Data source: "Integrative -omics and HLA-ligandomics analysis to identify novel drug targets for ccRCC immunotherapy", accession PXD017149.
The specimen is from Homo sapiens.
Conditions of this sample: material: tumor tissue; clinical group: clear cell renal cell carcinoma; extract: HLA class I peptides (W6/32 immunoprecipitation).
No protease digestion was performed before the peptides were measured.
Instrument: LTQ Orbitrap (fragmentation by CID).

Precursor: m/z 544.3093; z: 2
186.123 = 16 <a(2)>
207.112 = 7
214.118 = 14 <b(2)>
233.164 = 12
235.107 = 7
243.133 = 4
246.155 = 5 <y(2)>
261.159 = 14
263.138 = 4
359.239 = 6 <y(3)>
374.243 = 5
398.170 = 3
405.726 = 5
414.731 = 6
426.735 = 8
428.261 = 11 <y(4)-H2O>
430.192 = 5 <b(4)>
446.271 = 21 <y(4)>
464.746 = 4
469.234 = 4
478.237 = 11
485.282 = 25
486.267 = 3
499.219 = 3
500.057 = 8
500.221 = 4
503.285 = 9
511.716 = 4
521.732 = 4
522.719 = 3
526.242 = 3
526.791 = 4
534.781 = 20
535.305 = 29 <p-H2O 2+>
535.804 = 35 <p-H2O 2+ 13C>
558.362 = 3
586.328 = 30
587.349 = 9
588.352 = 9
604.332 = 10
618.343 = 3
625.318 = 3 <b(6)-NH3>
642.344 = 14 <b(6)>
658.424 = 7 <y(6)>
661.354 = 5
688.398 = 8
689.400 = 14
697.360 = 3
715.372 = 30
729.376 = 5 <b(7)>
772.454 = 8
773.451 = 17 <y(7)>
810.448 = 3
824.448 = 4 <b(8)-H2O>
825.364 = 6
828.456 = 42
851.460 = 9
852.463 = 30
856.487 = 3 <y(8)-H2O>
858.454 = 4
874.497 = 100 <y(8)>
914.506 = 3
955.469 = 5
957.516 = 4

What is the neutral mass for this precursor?
(m/z − 1.00728) × 2 = 1086.604 Da.

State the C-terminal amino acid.
R (arginine).

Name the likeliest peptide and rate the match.
  NVTDIVSIAR (prob. 99%)
Looks chimeric with: FLIETGPRGV/2 at m/z 544.81, with b(2) at 261.16; b(3) at 374.24; y(5) at 485.28; b(4) at 503.29; y(6) at 586.33; b(5) at 604.33; b(6) at 661.35; y(7) at 715.37; y(8) at 828.46; b(8) at 914.51